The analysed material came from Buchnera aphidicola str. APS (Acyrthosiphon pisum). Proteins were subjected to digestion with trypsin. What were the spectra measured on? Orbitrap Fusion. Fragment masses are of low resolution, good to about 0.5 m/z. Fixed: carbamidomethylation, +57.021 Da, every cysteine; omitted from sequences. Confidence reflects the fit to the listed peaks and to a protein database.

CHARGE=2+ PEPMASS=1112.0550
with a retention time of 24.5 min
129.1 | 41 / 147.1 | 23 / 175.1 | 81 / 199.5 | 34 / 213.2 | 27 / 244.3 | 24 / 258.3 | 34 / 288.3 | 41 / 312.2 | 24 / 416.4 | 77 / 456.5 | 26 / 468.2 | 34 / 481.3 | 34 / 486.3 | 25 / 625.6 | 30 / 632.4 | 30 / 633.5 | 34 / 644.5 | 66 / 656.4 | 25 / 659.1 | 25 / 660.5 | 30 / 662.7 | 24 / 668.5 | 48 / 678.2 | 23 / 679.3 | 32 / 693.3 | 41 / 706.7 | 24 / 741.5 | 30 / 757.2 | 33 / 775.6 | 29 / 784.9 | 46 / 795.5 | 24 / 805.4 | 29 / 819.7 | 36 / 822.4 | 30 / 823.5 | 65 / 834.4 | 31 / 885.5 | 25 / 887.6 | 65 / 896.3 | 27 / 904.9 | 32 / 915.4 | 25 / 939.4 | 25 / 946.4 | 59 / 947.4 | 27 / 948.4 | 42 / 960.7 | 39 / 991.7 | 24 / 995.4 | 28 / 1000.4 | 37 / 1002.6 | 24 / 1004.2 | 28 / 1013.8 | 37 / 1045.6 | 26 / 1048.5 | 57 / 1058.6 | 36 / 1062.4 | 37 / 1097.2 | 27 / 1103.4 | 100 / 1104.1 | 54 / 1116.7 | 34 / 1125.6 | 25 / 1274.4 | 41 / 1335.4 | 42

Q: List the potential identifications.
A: VVESAVANAEHNDGADIDKLR (99%)

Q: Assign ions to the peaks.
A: 175.1 = y1, 288.3 = y2, 416.4 = y3, 644.5 = y5, 887.6 = y8, 1002.6 = y9, 1116.7 = y10, 948.4 = y18++, 486.3 = b5, 656.4 = b7, 741.5 = y6-H2O, 775.6 = y14-H2O++, 1004.2 = y19-H2O++, 468.2 = b5-H2O, 823.5 = b9-H2O, 1103.4 = p-H2O++

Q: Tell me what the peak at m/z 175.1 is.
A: That's y1 at m/z 175.1, in other words the last residue (R), charge 1+.

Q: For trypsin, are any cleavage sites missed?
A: 1 skipped, after K19.